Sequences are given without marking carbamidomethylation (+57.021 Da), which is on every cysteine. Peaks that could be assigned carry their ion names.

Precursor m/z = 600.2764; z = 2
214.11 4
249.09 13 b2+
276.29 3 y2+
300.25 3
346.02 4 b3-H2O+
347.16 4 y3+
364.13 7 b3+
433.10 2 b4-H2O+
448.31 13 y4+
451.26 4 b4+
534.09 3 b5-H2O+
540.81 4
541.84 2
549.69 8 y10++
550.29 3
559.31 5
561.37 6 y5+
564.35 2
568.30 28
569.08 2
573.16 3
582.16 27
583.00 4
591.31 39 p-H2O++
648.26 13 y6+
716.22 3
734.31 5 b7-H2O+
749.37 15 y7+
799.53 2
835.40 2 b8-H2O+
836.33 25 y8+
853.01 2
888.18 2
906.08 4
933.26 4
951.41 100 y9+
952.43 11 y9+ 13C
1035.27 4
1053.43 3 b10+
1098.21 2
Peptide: TM[Oxidation]DSTSLTAEK
Assignment confidence: confident
Mods: oxidation on M2
Calculated monoisotopic mass: 1198.5387 Da
Precursor mass error: -0.4 ppm
Explained intensity: 72%
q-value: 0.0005
Measured neutral mass: 1198.538 Da
Residues whose order the peaks leave open: none

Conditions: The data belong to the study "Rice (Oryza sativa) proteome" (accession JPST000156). Organism(s): Oryza sativa. Sample conditions: material: undifferentiated cultured cells; extract: tryptic digest; fraction: SCX fraction 1. Proteins were digested with trypsin. Spectrometer: LTQ Orbitrap. MS2 resolution: low (0.5 m/z tolerance).